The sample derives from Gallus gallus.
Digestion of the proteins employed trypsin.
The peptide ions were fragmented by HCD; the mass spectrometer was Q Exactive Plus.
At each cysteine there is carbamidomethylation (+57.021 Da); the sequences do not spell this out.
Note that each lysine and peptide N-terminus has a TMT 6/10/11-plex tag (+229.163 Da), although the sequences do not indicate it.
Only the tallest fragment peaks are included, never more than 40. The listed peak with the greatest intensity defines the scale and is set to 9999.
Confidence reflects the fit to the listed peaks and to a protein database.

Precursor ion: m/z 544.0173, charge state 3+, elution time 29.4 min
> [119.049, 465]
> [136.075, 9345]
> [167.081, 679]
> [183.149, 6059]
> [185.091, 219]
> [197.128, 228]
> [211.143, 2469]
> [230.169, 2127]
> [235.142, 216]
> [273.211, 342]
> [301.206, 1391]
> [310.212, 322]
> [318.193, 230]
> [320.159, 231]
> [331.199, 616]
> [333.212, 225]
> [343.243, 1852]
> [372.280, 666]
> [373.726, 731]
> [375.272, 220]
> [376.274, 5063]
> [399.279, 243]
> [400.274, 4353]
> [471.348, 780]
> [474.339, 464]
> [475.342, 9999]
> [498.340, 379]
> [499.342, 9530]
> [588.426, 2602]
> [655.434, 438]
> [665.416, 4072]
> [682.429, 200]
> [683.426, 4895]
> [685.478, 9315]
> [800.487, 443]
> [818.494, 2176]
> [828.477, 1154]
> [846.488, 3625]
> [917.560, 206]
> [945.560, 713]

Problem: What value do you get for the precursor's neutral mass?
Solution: 1629.030 Da, the result of (m/z minus 1.00728) times 3.

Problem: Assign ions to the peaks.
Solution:
ion	m/z
y1	376.274
y2	475.342
y3	588.426
y4	685.478
y4^2+	343.243
y10^2+	665.416
b1	301.206
b2	400.274
b3	499.342
b5	683.426
b6	846.488
b7	945.560
b6-H2O	828.477
a1	273.211
a2	372.280
a3	471.348
a5	655.434
a6	818.494
a7	917.560
PS-H2O internal	167.081
PI-CO internal	183.149
PS internal	185.091
VP internal	197.128
PI internal	211.143
VPI internal	310.212
immonium Y	136.075
intact tag	230.169

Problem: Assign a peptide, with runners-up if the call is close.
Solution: AVVPSYVPIVK - 0.99

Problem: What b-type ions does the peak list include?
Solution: b1, b2, b3, b5, b6 and b7.

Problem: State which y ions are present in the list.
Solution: y1, y2, y3, y4 and y10.

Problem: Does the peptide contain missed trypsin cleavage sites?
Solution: None.

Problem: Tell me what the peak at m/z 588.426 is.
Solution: The signal at m/z 588.426 corresponds to y3, namely the last 3 residues (IVK), charge 1+.